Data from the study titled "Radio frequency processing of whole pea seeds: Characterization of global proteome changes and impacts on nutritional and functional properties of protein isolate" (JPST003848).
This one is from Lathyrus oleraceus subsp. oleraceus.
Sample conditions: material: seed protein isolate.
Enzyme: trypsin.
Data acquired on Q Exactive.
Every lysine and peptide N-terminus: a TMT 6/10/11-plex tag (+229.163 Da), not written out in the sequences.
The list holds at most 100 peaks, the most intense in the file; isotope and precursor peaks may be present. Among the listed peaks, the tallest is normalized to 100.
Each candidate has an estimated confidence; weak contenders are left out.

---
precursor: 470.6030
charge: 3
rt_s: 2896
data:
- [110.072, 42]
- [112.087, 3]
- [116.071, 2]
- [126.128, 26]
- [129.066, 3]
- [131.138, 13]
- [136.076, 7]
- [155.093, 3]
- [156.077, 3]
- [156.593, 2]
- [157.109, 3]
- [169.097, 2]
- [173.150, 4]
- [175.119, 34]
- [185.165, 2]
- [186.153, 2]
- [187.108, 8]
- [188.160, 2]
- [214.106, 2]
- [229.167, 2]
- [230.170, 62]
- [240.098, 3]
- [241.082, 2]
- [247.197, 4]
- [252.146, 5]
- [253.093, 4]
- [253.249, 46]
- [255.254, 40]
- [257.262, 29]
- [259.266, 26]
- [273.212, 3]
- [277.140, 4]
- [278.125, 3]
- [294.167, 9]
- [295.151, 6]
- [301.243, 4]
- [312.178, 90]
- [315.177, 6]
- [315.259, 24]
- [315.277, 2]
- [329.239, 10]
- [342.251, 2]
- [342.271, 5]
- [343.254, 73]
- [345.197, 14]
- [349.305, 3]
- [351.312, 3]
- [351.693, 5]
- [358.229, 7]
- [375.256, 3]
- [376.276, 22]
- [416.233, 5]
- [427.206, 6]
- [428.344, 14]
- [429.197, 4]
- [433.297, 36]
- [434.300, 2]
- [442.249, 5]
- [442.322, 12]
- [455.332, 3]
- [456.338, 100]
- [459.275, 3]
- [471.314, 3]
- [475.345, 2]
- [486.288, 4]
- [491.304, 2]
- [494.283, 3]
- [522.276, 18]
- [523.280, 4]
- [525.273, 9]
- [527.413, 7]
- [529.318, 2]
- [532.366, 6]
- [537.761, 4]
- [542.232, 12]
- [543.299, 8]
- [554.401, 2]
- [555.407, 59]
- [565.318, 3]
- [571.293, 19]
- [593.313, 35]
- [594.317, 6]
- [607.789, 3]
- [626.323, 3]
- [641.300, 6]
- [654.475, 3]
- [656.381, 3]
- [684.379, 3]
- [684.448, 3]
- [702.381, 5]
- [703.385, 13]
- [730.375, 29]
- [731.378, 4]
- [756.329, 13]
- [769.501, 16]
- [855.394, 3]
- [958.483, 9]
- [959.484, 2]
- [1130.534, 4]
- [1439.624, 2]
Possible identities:
  IIVVDVDDHR [near certain]
Formula: C59[13C]4H105N16[15N]O19; Calculated monoisotopic mass: 1408.7877 Da; Precursor error: -0.4 ppm; Intensity explained: 53%; Backbone bonds with an ion: 9 of 9; Protein: Enoyl reductase (ER) domain-containing protein (KIW84_013055, A0A9D5BJB5); Location: 207-216; Organism: Pisum sativum; Residues the ladder does not order: none
Fragment annotation: b2 (456.338), y2 (312.178), b1 (343.254), intact tag (230.170), b3 (555.407), imm(H) (110.072), y1 (175.119), reporter (126.128), a1 (315.259), b5 (769.501), a2 (428.344), reporter (131.138), y6 (756.329), y4 (542.232), y9-H2O++ (525.273), y2-H2O (294.167), a3 (527.413), y2-NH3 (295.151), y5 (641.300), y3 (427.206), internal DH (253.093), internal VDVD (429.197), y7 (855.394), b4 (654.475), imm(R-NH3) (112.087), y1-H2O (157.109), y3++ (214.106), y2++ (156.593)